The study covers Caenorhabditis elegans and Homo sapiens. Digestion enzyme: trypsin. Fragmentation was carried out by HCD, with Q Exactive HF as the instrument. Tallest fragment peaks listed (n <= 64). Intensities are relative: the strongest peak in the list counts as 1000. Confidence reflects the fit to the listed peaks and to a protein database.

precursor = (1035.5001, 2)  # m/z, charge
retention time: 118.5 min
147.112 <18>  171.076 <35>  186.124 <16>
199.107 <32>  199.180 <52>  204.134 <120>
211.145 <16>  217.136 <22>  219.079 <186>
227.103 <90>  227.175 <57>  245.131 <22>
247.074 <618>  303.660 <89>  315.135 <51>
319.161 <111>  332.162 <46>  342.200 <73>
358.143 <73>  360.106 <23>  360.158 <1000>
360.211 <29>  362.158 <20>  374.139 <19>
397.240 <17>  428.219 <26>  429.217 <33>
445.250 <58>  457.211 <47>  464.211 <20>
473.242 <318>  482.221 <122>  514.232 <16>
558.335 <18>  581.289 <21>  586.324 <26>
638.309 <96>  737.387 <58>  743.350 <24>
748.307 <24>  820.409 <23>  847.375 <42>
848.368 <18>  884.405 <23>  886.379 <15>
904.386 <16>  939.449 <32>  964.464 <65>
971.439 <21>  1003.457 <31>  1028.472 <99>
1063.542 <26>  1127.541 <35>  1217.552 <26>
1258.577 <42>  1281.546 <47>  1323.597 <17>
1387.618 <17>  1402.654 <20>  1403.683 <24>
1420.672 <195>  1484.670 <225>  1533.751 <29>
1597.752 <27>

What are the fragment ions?
- b3, 360.158
- b2, 247.074
- b4, 473.242
- y14, 1484.670
- y14-CH4SO, 1420.672
- a2, 219.079
- y4, 482.221
- y2, 204.134
- y3, 319.161
- y10, 1028.472
- y6, 638.309
- internal-PE, 227.103
- internal-PEM, 358.143
- y10-CH4SO, 964.464
- y7, 737.387
- internal-II, 227.175
- internal-II-CO, 199.180
- internal-PEMV, 457.211
- a3, 332.162
- y12, 1258.577
- y11, 1127.541
- internal-PE-CO, 199.107
- y15-CH4SO, 1533.751
- y15, 1597.752
- b5, 586.324
- y11-CH4SO, 1063.542
- y8, 884.405
- internal-MI-CO, 217.136
- internal-MI, 245.131
- y5, 581.289
- y9, 971.439
- y4-H2O, 464.211
- y1, 147.112
- y13, 1387.618
- internal-LP, 211.145
- internal-PEMVG, 514.232
- y2-H2O, 186.124

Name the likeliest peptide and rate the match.
DMIILPEMVGSM(+15.99)VGVYN(+0.98)GK (0.99)